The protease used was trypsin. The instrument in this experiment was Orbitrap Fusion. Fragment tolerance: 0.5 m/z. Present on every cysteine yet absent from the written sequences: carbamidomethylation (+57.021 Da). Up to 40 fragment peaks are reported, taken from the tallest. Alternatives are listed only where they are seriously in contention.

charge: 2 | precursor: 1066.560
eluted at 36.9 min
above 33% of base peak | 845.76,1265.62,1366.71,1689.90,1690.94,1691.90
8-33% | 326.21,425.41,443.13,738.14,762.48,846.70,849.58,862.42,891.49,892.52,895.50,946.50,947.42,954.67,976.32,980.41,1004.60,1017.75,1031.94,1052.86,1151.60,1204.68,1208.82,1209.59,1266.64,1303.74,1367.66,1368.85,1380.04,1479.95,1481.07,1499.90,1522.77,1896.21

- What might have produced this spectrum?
  ELTVPIITGGFIETEEEVR
Estimated probability: 99%

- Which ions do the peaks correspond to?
  y6 762.48
y7 891.49
y8 1004.60
y9 1151.60
y10 1208.82
y11 1265.62
y12 1366.71
y13 1479.95
y15 1689.90
y15++ 845.76
b3-H2O 326.21
b4-H2O 425.41
b8-H2O 849.58
y7 isotope 892.52
y11 isotope 1266.64
y12 isotope 1367.66
y15 isotope 1690.94